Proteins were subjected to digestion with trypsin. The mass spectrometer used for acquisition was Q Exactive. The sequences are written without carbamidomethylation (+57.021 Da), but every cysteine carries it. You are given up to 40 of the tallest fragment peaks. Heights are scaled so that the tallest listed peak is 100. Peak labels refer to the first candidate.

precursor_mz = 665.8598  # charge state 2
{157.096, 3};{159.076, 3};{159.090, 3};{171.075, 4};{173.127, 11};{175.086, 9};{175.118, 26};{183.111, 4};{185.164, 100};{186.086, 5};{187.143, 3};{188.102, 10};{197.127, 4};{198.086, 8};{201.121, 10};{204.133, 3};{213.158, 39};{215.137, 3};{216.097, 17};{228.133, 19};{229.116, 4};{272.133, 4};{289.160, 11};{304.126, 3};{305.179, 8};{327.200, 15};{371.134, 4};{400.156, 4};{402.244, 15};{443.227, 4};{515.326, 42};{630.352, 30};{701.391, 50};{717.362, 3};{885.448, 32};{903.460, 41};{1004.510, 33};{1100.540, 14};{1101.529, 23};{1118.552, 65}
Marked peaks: y1 +R = 175.118 | y2 +N = 289.160 | y3 +I = 402.244 | y4 +I = 515.326 | y5 +D = 630.352 | y6 +A = 701.391 | y7 +W[Oxidation] = 903.460 | y8 +T = 1004.510 | y9 +N = 1118.552 | b2 +VL = 213.158 | b3 +N = 327.200 | y2-NH3 = 272.133 | y7-H2O = 885.448 | y7-H2O 2+ = 443.227 | y9-H2O = 1100.540 | y9-NH3 = 1101.529 | a2 = 185.164 | int NT-CO = 188.102 | int NT-H2O = 198.086 | int DI-CO = 201.121 | int NT = 216.097 | int LN = 228.133 | int DI = 229.116 | int TW[Oxidation] = 304.126 | Imm-W = 159.090
Likeliest peptide: VLNTW[Oxidation]ADIINR
Confidence: 30%
Not ruled out: VINTW[Oxidation]ADIINR (confidence 30%); VINTW[Oxidation]ADILNR (confidence 30%)
Measured neutral mass: 1329.705 Da